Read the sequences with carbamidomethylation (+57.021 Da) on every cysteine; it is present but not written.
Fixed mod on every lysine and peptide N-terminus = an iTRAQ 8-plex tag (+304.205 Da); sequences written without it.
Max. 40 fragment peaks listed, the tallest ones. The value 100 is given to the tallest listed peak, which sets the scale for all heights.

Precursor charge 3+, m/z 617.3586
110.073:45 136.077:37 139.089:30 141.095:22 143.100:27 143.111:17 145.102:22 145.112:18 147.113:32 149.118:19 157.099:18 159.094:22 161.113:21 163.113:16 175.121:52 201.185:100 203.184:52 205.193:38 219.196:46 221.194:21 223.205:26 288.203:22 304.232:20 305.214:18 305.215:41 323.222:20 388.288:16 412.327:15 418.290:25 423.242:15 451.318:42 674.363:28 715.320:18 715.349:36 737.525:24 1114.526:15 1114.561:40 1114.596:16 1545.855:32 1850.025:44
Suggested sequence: KGLIDYETFR
How sure: fairly high, 90%
Close rivals: none
Monoisotopic mass: 1849.0559 Da; Matched intensity: 16%; Backbone bonds with an ion: 4 of 9; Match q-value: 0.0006; Protein's organism: Felis catus; Order taken from the database: G2-D5, Y6-E7, T8-F9
Assigned peaks: imm(Y) = 136.077 | y1 = 175.121 | whole tag = 305.214 | y3 = 423.242 | y5 = 715.349 | b1 = 737.525

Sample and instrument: The sample is from Felis catus. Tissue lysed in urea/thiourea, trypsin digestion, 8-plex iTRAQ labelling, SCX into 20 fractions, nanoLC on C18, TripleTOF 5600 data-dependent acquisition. Cleavage enzyme: trypsin. The mass spectrometer was TripleTOF 5600.